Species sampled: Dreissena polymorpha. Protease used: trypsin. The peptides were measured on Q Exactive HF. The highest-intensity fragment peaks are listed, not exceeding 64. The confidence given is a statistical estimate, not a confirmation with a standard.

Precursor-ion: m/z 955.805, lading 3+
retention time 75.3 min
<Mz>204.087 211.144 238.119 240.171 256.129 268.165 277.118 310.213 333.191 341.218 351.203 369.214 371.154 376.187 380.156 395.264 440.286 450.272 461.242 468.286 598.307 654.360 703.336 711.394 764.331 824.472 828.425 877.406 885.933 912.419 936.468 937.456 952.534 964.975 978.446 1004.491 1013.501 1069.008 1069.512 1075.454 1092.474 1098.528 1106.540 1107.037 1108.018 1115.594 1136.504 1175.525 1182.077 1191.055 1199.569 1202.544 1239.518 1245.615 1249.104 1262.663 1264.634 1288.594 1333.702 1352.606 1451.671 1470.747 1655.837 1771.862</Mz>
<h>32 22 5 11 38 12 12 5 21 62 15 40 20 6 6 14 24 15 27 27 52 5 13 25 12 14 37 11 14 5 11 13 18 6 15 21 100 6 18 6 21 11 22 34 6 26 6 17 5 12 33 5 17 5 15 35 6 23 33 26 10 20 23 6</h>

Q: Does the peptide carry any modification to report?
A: Yes. To report: deamidation on N12.

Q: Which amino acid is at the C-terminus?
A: Arginine, symbol R.

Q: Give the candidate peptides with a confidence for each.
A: TGPIVWGEPGTN[Deamidated]GQHAFYQLIHQGTR (prob. 0.99)

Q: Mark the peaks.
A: 211.144 = PI internal, 238.119 = b3-H2O, 256.129 = b3, 268.165 = GPI internal, 310.213 = PIV internal, 333.191 = y3, 341.218 = a4, 351.203 = b4-H2O, 369.214 = b4, 371.154 = PGTN[Deamidated] internal, 440.286 = a5, 450.272 = b5-H2O, 461.242 = y4, 468.286 = b5, 598.307 = y5, 654.360 = b6, 711.394 = b7, 824.472 = y7, 828.425 = y14++, 885.933 = y15++, 936.468 = y16++, 952.534 = y8, 964.975 = y17++, 1004.491 = y18-H2O++, 1013.501 = y18++, 1069.008 = b20-H2O++, 1069.512 = b20-NH3++, 1106.540 = y20++, 1107.037 = y20++ 13C, 1115.594 = y9, 1191.055 = y21-NH3++, 1199.569 = y21++, 1249.104 = y22++, 1262.663 = y10, 1333.702 = y11, 1470.747 = y12, 1655.837 = y14

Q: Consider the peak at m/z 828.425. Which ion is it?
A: The identity of the m/z 828.425 peak is y14++: the last 14 residues (GQHAFYQLIHQGTR), charge 2+.

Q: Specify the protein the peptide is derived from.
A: Glucose-6-phosphate isomerase (DPMN_173383, A0A9D4E2K9), residues 380 to 405.

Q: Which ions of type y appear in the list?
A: y3, y4, y5, y7, y8, y9, y10, y11, y12, y14, y15, y16, y17, y18, y20, y21 and y22.

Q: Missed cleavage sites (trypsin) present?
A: Zero.